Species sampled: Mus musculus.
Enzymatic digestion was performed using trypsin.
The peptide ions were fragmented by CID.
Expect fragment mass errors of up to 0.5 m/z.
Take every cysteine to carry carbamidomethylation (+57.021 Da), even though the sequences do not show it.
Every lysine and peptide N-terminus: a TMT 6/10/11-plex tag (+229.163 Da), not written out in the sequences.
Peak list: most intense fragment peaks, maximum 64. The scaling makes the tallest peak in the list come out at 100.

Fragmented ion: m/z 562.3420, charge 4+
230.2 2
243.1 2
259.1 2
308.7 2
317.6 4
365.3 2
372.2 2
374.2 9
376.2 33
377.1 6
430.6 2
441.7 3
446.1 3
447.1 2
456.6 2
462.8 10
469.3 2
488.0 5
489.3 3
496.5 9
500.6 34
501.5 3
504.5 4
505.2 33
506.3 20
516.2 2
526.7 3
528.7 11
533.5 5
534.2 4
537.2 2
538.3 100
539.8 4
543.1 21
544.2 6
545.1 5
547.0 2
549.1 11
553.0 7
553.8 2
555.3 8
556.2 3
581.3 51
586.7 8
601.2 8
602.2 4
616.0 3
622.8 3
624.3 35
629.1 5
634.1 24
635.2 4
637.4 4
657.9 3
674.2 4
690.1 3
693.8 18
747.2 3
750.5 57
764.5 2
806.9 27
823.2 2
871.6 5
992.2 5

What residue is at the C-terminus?
Lysine (K).

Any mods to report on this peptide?
No reportable modification.

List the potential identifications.
SKLEDEILLLEEK (high, 99%)

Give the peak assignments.
y4^2+ at 374.2 | y1 at 376.2 | y1 M+1 at 377.1 | y2 at 505.2 | b6^2+ at 581.3 | y3 at 634.1 | y3 M+1 at 635.2 | b7^2+ at 637.4 | b8^2+ at 693.8 | b9^2+ at 750.5 | b10^2+ at 806.9 | b11^2+ at 871.6